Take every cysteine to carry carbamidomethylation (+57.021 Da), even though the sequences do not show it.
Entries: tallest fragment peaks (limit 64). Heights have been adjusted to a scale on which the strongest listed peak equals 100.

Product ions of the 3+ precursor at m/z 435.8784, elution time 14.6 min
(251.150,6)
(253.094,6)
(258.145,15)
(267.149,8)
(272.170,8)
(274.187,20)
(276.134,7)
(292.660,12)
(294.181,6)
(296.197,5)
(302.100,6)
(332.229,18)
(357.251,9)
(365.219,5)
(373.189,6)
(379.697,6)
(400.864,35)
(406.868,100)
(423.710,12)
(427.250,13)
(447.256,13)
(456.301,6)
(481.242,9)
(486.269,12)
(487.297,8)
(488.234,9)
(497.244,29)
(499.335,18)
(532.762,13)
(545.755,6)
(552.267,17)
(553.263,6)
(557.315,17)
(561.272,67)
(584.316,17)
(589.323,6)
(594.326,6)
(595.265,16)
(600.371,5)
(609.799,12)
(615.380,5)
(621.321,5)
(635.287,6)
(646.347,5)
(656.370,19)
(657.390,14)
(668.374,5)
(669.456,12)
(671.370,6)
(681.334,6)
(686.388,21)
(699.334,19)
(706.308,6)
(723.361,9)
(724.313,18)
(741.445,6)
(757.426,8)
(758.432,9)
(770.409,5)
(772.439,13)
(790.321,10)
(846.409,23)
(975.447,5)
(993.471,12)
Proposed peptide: SPGAFFDHDKGK
Match probability: 0.99
Modifications: none; Theoretical neutral mass: 1304.6149 Da; Mass error: -1.2 ppm; Intensity explained: 47%; Cleavages seen: 9 of 11; Species: Myxococcus xanthus; Precursor neutral mass: 1304.613 Da
Interpreted peaks: 332.229: y3; 447.256: y4; 584.316: y5; 292.660: y5++; 699.334: y6; 846.409: y7; 423.710: y7++; 993.471: y8; 497.244: y8++; 532.762: y9++; 561.272: y10++; 609.799: y11++; 406.868: y11+++; 681.334: y6-H2O; 488.234: y8-H2O++; 552.267: y10-H2O++; 276.134: internal GAF; 373.189: internal PGAF; 635.287: internal PGAFFD

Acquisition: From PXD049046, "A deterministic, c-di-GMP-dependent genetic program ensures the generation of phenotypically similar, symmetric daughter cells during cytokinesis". Organism: Myxococcus xanthus. Sample conditions: material: cells; treatment: biotin 100 µM and cephalexin 35 µg/ml; time: 4 h; medium: 1% CTT liquid medium; extract: streptavidin enrichment of biotinylated proteins, on-bead tryptic digest. The digest was prepared with trypsin. Fragment spectra were generated by HCD and measured on Orbitrap Exploris 480.